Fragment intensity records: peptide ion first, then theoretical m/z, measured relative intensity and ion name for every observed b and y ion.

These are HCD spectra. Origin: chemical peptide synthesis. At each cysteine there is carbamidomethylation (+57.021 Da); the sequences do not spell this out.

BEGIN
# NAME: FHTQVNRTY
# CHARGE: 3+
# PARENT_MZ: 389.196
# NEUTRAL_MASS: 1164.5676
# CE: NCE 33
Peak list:
• 182.081 , 210 (y1)
• 283.129 , 70 (y2)
• 285.135 , 779 (b2)
• 386.182 , 250 (b3)
• 439.230 , 220 (y3)
• 514.241 , 110 (b4)
• 553.273 , 999 (y4)
• 652.341 , 110 (y5)
END

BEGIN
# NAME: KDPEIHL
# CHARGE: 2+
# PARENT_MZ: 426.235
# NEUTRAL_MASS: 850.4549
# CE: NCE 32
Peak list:
• 132.102 , 70 (y1)
• 244.129 , 210 (b2)
• 269.161 , 999 (y2)
• 304.674 , 120 (y5²⁺)
• 360.687 , 60 (b6²⁺)
• 362.187 , 20 (y6²⁺)
• 382.245 , 230 (y3)
• 470.225 , 50 (b4)
• 511.287 , 70 (y4)
• 583.309 , 210 (b5)
• 608.340 , 739 (y5)
• 720.367 , 30 (b6)
• 723.367 , 140 (y6)
END

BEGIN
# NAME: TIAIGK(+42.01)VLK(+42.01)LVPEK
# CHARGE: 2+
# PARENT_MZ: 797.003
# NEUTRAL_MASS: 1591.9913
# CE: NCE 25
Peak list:
• 147.113 , 30 (y1)
• 215.139 , 140 (b2)
• 276.155 , 20 (y2)
• 286.176 , 340 (b3)
• 373.208 , 999 (y3)
• 399.260 , 80 (b4)
• 456.282 , 20 (b5)
• 472.277 , 260 (y4)
• 569.366 , 10 (y9²⁺)
• 585.361 , 90 (y5)
• 597.876 , 30 (y10²⁺)
• 626.387 , 50 (b6)
• 654.419 , 100 (y11²⁺)
• 689.937 , 130 (y12²⁺)
• 725.456 , 60 (b7)
• 755.466 , 120 (y6)
• 838.540 , 30 (b8)
• 868.550 , 180 (y7)
• 967.619 , 170 (y8)
• 1008.645 , 80 (b9)
• 1121.729 , 100 (b10)
• 1137.724 , 80 (y9)
• 1194.746 , 450 (y10)
• 1220.798 , 130 (b11)
• 1307.830 , 110 (y11)
• 1378.867 , 130 (y12)
END

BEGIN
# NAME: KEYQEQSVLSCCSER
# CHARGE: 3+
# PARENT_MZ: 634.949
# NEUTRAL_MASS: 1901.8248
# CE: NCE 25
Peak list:
• 175.119 , 50 (y1)
• 356.131 , 100 (y5²⁺)
• 391.194 , 60 (y3)
• 399.647 , 270 (y6²⁺)
• 403.688 , 50 (b6²⁺)
• 447.204 , 170 (b7²⁺)
• 456.189 , 370 (y7²⁺)
• 496.738 , 150 (b8²⁺)
• 505.723 , 30 (y8²⁺)
• 549.267 , 60 (b4)
• 551.224 , 170 (y4)
• 553.280 , 90 (b9²⁺)
• 596.796 , 150 (b10²⁺)
• 613.269 , 30 (y10²⁺)
• 678.309 , 70 (b5)
• 711.255 , 360 (y5)
• 798.287 , 999 (y6)
• 806.368 , 80 (b6)
• 893.400 , 260 (b7)
• 911.371 , 729 (y7)
• 992.468 , 490 (b8)
• 1010.439 , 50 (y8)
• 1097.471 , 70 (y9)
• 1105.552 , 130 (b9)
• 1192.584 , 40 (b10)
END

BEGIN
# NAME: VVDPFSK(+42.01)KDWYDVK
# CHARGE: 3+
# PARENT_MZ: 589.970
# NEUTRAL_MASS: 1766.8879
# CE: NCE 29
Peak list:
• 147.113 , 80 (y1)
• 199.144 , 160 (b2)
• 246.181 , 210 (y2)
• 314.171 , 60 (b3)
• 361.208 , 30 (y3)
• 524.271 , 30 (y4)
• 605.809 , 60 (y9²⁺)
• 679.343 , 90 (y10²⁺)
• 710.351 , 60 (y5)
• 727.869 , 999 (y11²⁺)
• 785.383 , 759 (y12²⁺)
• 825.378 , 40 (y6)
• 834.917 , 230 (y13²⁺)
• 953.473 , 50 (y7)
• 1123.578 , 20 (y8)
• 1210.610 , 90 (y9)
• 1357.679 , 10 (y10)
END

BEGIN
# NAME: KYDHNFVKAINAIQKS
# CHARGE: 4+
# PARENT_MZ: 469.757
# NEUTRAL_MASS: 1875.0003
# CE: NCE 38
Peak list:
• 106.050 , 500 (y1)
• 234.145 , 999 (y2)
• 272.629 , 125 (b4²⁺)
• 329.651 , 250 (b5²⁺)
• 362.203 , 500 (y3)
• 403.185 , 250 (b6²⁺)
• 407.193 , 250 (b3)
• 452.719 , 125 (b7²⁺)
• 475.287 , 312 (y4)
• 516.767 , 125 (b8²⁺)
• 544.251 , 624 (b4)
• 546.325 , 250 (y5)
• 552.285 , 500 (b9²⁺)
• 608.827 , 125 (b10²⁺)
• 658.294 , 125 (b5)
• 660.367 , 187 (y6)
• 701.367 , 125 (b12²⁺)
• 805.363 , 187 (b6)
• 844.489 , 62 (y8)
• 904.431 , 500 (b7)
END

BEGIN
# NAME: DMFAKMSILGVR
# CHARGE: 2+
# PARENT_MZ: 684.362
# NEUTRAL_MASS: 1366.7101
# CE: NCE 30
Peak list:
• 175.119 , 100 (y1)
• 247.075 , 440 (b2)
• 274.187 , 10 (y2)
• 331.209 , 130 (y3)
• 394.143 , 490 (b3)
• 444.293 , 110 (y4)
• 452.276 , 190 (y8²⁺)
• 465.180 , 170 (b4)
• 487.794 , 180 (y9²⁺)
• 557.377 , 90 (y5)
• 561.329 , 470 (y10²⁺)
• 593.275 , 30 (b5)
• 626.849 , 350 (y11²⁺)
• 644.409 , 549 (y6)
• 724.316 , 120 (b6)
• 775.449 , 999 (y7)
• 811.348 , 30 (b7)
• 903.544 , 539 (y8)
• 924.432 , 10 (b8)
• 974.582 , 430 (y9)
• 1037.516 , 20 (b9)
• 1094.537 , 10 (b10)
• 1121.650 , 170 (y10)
• 1193.606 , 10 (b11)
END

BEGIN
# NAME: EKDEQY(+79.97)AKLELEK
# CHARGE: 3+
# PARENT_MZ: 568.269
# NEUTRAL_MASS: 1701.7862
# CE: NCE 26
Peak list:
• 147.113 , 250 (y1)
• 258.145 , 60 (b2)
• 276.155 , 50 (y2)
• 373.172 , 40 (b3)
• 380.234 , 40 (y6²⁺)
• 389.239 , 70 (y3)
• 415.753 , 50 (y7²⁺)
• 437.155 , 10 (b6²⁺)
• 502.214 , 10 (b4)
• 518.282 , 90 (y4)
• 537.268 , 90 (y8²⁺)
• 601.297 , 120 (y9²⁺)
• 631.366 , 140 (y5)
• 657.784 , 60 (b10²⁺)
• 665.818 , 130 (y10²⁺)
• 714.326 , 80 (b11²⁺)
• 723.332 , 999 (y11²⁺)
• 759.461 , 40 (y6)
• 778.848 , 150 (b12²⁺)
• 787.379 , 20 (y12²⁺)
• 830.498 , 50 (y7)
• 944.340 , 40 (b7)
END

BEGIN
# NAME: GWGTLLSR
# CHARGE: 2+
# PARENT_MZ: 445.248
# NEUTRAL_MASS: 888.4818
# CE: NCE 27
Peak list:
• 175.119 , 20 (y1)
• 244.108 , 340 (b2)
• 262.151 , 50 (y2)
• 301.130 , 20 (b3)
• 375.235 , 120 (y3)
• 402.177 , 20 (b4)
• 488.319 , 120 (y4)
• 589.367 , 100 (y5)
• 646.388 , 999 (y6)
END

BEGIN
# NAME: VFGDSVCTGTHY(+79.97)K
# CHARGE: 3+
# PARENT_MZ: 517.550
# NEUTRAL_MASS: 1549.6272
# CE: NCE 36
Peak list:
• 147.113 , 350 (y1)
• 247.144 , 230 (b2)
• 390.142 , 619 (y2)
• 473.678 , 440 (y7²⁺)
• 523.212 , 70 (y8²⁺)
• 527.201 , 539 (y3)
• 566.728 , 210 (y9²⁺)
• 624.242 , 140 (y10²⁺)
• 628.249 , 200 (y4)
• 652.753 , 270 (y11²⁺)
• 685.271 , 619 (y5)
• 726.287 , 110 (y12²⁺)
• 786.318 , 879 (y6)
• 866.371 , 110 (b8)
• 946.349 , 999 (y7)
• 1045.417 , 180 (y8)
• 1132.449 , 160 (y9)
END

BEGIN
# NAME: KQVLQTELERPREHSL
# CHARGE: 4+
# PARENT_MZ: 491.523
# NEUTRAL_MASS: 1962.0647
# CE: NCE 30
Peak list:
• 110.071 , 70 (immonium H)
• 132.102 , 160 (y1)
• 219.134 , 120 (y2)
• 299.190 , 40 (b5²⁺)
• 356.229 , 220 (b3)
• 447.749 , 50 (y7²⁺)
• 456.241 , 80 (y11³⁺)
• 469.313 , 290 (b4)
• 512.270 , 130 (y8²⁺)
• 536.634 , 40 (b13³⁺)
• 568.812 , 460 (y9²⁺)
• 569.644 , 60 (y14³⁺)
• 582.320 , 150 (b14³⁺)
• 597.372 , 80 (b5)
• 611.331 , 110 (b15³⁺)
• 612.331 , 50 (y15³⁺)
• 633.333 , 500 (y10²⁺)
• 683.857 , 999 (y11²⁺)
• 747.887 , 290 (y12²⁺)
• 804.429 , 130 (y13²⁺)
END

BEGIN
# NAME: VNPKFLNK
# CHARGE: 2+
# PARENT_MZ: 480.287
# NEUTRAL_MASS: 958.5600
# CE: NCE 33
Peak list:
• 147.113 , 200 (y1)
• 214.119 , 330 (b2)
• 261.156 , 210 (y2)
• 311.171 , 10 (b3)
• 325.205 , 30 (y5²⁺)
• 373.732 , 539 (y6²⁺)
• 374.240 , 330 (y3)
• 430.753 , 220 (y7²⁺)
• 521.308 , 370 (y4)
• 586.335 , 30 (b5)
• 649.403 , 180 (y5)
• 699.419 , 10 (b6)
• 746.456 , 999 (y6)
• 813.462 , 10 (b7)
• 860.499 , 50 (y7)
END

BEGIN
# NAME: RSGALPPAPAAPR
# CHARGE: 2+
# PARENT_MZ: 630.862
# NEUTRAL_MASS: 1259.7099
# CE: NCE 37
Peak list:
• 175.119 , 569 (y1)
• 272.172 , 280 (y2)
• 291.672 , 80 (y6²⁺)
• 340.198 , 70 (y7²⁺)
• 372.199 , 60 (b4)
• 375.716 , 70 (b8²⁺)
• 388.724 , 270 (y8²⁺)
• 424.243 , 60 (b9²⁺)
• 485.283 , 420 (b5)
• 511.299 , 80 (y5)
• 582.336 , 50 (y6)
• 679.389 , 80 (y7)
• 750.426 , 579 (b8)
• 776.441 , 999 (y8)
• 918.516 , 220 (b10)
• 989.553 , 370 (b11)
• 1017.584 , 180 (y11)
• 1104.616 , 400 (y12)
END

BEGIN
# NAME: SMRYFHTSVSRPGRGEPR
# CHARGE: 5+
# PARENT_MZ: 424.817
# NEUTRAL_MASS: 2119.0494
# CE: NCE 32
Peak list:
• 175.119 , 140 (y1)
• 219.080 , 10 (b2)
• 256.809 , 20 (y7³⁺)
• 272.172 , 609 (y2)
• 336.183 , 20 (y6²⁺)
• 370.876 , 40 (y10³⁺)
• 375.181 , 170 (b3)
• 384.709 , 230 (y7²⁺)
• 399.886 , 330 (y11³⁺)
• 411.689 , 110 (b6²⁺)
• 433.569 , 999 (y12³⁺)
• 451.556 , 20 (b11³⁺)
• 458.236 , 40 (y4)
• 462.213 , 40 (b7²⁺)
• 479.255 , 190 (y13³⁺)
• 506.276 , 20 (y9²⁺)
• 528.278 , 30 (y14³⁺)
• 538.244 , 130 (b4)
• 555.263 , 10 (b9²⁺)
• 555.810 , 20 (y10²⁺)
• 582.633 , 20 (y15³⁺)
• 599.326 , 50 (y11²⁺)
• 649.850 , 40 (y12²⁺)
• 685.313 , 200 (b5)
END